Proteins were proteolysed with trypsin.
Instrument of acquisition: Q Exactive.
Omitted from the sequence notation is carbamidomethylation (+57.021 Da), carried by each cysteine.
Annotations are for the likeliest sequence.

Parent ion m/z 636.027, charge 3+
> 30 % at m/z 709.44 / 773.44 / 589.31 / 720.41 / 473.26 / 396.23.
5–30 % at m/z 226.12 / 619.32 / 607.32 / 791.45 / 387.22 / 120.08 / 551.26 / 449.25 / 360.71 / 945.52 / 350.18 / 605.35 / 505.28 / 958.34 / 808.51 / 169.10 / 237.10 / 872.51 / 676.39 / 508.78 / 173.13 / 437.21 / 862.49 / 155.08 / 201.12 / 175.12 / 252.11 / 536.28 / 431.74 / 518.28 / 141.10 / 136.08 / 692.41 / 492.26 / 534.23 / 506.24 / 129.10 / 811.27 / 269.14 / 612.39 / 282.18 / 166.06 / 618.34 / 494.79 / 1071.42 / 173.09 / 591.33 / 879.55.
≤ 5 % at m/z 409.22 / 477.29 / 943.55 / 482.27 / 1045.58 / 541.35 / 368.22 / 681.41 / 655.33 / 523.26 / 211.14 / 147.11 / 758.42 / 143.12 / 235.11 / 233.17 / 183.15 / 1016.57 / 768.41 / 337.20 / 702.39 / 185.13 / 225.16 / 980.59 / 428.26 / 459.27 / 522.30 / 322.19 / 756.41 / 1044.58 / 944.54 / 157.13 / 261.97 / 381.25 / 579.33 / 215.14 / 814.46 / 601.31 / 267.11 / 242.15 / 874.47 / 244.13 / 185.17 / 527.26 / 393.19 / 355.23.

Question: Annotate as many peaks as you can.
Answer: 175.12: y1+ +R, 393.19: y3+ +M(ox)A, 492.26: y4+ +V, 605.35: y5+ +L, 676.39: y6+ +A, 773.44: y7+ +P, 387.22: y7++, 872.51: y8+ +V, 943.55: y9+ +A, 166.06: b1+ +(fo)-H, 237.10: b2+ +A, 350.18: b3+ +I, 449.25: b4+ +V, 536.28: b5+ +S, 607.32: b6+ +A, 720.41: b7+ +I, 360.71: b7++, 791.45: b8+ +A, 396.23: b8++, 862.49: b9+ +A, 431.74: b9++, 482.27: b10++ +T, 428.26: y4-CH4SO+, 541.35: y5-CH4SO+, 612.39: y6-CH4SO+, 709.44: y7-CH4SO+, 756.41: y7-NH3+, 355.23: y7-CH4SO++, 808.51: y8-CH4SO+, 879.55: y9-CH4SO+, 518.28: b5-H2O+, 589.31: b6-H2O+, 702.39: b7-H2O+, 945.52: b10-H2O+, 473.26: b10-H2O++, 1016.57: b11-H2O+, 508.78: b11-H2O++, 322.19: a3+, 579.33: a6+, 692.41: a7+, 141.10: int(PA-CO), 155.08: int(AT-H2O), 157.13: int(AI-CO), 169.10: int(PA), 173.09: int(AT), 185.13: int(AI), 226.12: int(AAT-H2O), 244.13: int(AAT), 282.18: int(PAL), 381.25: int(VPAL)

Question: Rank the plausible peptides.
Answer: (fo)-HAIVSAIAATAVPALVM(ox)AR, probability 90%